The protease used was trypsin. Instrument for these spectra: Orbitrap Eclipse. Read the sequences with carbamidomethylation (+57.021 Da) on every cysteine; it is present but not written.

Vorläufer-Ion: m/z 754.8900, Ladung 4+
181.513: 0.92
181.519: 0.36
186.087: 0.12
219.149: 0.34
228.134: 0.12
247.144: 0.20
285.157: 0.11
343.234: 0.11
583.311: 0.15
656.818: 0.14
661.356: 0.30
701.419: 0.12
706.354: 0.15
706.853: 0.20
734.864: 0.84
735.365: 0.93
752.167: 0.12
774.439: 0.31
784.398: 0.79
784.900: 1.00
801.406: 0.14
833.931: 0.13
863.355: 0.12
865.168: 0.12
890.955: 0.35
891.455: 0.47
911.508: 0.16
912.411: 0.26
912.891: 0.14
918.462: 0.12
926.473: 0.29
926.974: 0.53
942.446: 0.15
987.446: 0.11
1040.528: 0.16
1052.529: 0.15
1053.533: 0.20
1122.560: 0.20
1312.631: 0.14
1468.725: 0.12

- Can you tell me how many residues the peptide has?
  28 residues.

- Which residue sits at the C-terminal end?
  Lysine, K.

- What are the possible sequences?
  #1 FVTELALYDIANVVGVAADLSHCNTPVK (confidence 99%)

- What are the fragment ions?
    186.087 int AN
  219.149 a(2)
  228.134 int GVA
  247.144 b(2)
  285.157 int ANV
  343.234 y(3)
  656.818 y(12)^2+
  661.356 b(6)
  706.354 y(13)^2+
  706.853 y(13)^2+ M+1
  734.864 y(14)^2+
  735.365 y(14)^2+ M+1
  774.439 b(7)
  784.398 y(15)^2+
  784.900 y(15)^2+ M+1
  833.931 y(16)^2+
  890.955 y(17)^2+
  891.455 y(17)^2+ M+1
  926.473 y(18)^2+
  926.974 y(18)^2+ M+1
  942.446 y(8)
  1040.528 y(20)^2+
  1052.529 b(9)
  1312.631 y(12)
  1468.725 y(14)

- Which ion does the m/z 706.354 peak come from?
  That's y(13)^2+ at m/z 706.354, in other words the last 13 residues (VAADLSHCNTPVK), charge 2+.